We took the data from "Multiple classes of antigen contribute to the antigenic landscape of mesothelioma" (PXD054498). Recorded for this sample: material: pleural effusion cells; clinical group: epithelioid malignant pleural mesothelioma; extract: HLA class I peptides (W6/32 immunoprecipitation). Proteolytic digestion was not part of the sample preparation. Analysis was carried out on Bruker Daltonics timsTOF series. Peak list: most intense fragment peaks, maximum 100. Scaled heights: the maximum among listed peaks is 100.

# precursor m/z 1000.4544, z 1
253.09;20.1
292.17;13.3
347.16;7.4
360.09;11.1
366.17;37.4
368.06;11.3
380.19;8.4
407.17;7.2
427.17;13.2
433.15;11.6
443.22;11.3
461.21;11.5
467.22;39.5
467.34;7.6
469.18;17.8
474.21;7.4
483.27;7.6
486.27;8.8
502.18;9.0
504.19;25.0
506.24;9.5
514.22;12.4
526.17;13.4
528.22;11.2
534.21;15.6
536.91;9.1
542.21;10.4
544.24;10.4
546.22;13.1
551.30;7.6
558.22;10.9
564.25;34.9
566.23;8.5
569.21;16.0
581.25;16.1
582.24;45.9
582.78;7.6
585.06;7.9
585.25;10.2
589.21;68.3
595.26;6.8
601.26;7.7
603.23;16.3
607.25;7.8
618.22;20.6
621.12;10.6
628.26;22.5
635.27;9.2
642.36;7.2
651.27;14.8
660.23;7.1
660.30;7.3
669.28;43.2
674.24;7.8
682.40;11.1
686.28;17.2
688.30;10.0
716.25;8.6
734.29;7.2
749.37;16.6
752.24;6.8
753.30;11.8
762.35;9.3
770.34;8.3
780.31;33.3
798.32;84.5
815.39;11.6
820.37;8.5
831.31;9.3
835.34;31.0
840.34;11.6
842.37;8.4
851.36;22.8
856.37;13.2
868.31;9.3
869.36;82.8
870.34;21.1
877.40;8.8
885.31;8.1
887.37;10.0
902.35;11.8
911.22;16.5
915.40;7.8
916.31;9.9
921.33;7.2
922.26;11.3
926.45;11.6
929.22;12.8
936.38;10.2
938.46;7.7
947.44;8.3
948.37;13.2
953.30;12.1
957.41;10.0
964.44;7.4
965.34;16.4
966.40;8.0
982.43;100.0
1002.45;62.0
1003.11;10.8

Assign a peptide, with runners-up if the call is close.
DHITDSEAL
P(correct): 99%

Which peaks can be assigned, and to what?
b2 at 253.09 | b3 at 366.17 | internal TDSE at 433.15 | b4 at 467.22 | b5-H2O at 564.25 | b5 at 582.24 | y6 at 635.27 | b6-H2O at 651.27 | b6 at 669.28 | b7-H2O at 780.31 | b7 at 798.32 | b8-H2O at 851.36 | b8 at 869.36 | precursor-H2O at 982.43

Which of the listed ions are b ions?
b2, b3, b4, b5, b6, b7 and b8.

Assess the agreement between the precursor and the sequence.
By calculation the m/z is 1000.4582, which means an error of -3.8 ppm.